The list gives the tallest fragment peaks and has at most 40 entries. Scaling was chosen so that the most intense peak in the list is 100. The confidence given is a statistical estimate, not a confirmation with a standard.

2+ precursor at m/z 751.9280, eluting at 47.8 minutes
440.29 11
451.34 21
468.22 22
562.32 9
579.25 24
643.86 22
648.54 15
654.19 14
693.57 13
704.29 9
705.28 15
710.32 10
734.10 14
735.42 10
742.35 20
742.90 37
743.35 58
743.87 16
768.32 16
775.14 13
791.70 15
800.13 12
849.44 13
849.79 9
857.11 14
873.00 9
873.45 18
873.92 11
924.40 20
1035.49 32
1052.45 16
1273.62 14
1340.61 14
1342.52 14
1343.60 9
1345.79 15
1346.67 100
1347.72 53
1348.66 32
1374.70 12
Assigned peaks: 451.34 -> y1 | 579.25 -> y2 | 735.42 -> y4 | 849.44 -> y5 | 1035.49 -> y7 | 468.22 -> b1 | 654.19 -> b3 | 768.32 -> b4 | 924.40 -> b6 | 1052.45 -> b7 | 562.32 -> y2-NH3 | 440.29 -> a1 | 742.90 -> parent-H2O 2+
Proposed sequence: [+304.2071]-YGENGVQK[+304.2071] - confident, 99%
Elemental formula: C54[13C]14H109N13[15N]4O20 | Calculated monoisotopic mass: 1501.8386 Da | Mass error: +1.9 ppm | Share of listed intensity explained: 30%

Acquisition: The sample comes from Macaca mulatta. Recorded for this sample: run type: fraction series; material: seminal fluid; mixed conditions: pre-THC, moderate THC, heavy THC and post-discontinuation samples plus pooled reference. Digestion protease: trypsin. Instrument: Orbitrap Fusion. Fragment tolerance: 0.5 m/z.